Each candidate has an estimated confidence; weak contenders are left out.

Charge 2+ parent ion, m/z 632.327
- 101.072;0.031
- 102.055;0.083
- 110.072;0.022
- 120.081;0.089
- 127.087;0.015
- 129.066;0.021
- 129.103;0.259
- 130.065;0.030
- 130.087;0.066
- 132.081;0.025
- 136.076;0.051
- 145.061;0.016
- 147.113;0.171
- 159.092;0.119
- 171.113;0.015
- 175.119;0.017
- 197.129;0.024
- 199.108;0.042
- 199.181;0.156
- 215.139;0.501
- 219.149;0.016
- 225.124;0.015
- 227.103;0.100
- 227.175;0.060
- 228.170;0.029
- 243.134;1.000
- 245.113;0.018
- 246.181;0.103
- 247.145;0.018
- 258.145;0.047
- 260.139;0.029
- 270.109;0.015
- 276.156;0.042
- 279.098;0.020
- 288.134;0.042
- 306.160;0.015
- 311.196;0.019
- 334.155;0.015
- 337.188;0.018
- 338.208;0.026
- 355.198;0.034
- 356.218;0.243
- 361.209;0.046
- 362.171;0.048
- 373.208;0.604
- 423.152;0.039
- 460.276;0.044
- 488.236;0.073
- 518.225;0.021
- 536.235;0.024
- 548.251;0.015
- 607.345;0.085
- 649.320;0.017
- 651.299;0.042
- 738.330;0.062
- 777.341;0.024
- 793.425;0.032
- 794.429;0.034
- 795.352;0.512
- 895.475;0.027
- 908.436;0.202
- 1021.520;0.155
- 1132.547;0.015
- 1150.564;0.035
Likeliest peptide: IELLGSYDPEK
Confidence: high
Modifications: none
Formula: C57H90N12O20
Intensity explained: 81%
Backbone bonds with an ion: 10 of 10
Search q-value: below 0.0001
Taxon: Dicentrarchus labrax
Observed mass: 1262.639 Da
Stretches of unproven order: none
Labelled peaks: 102.06 (imm E) | 129.10 (y1-H2O) | 130.09 (y1-NH3) | 136.08 (imm Y) | 145.06 (int. GS) | 147.11 (y1) | 171.11 (int. LG) | 199.11 (int. PE-CO) | 199.18 (int. LL-CO) | 215.14 (a2) | 225.12 (b2-H2O) | 227.10 (int. PE) | 227.18 (int. LL) | 243.13 (b2) | 258.15 (y2-H2O) | 276.16 (y2) | 279.10 (int. YD) | 338.21 (b3-H2O) | 355.20 (y3-H2O) | 356.22 (b3) | 373.21 (y3) | 423.15 (int. GSYD) | 488.24 (y4) | 651.30 (y5) | 738.33 (y6) | 777.34 (y7-H2O) | 795.35 (y7) | 908.44 (y8) | 1021.52 (y9) | 1132.55 (y10-H2O) | 1150.56 (y10)

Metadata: The sample material stems from Dicentrarchus labrax. The peptides result from digestion with trypsin. The instrument in this experiment was Q Exactive.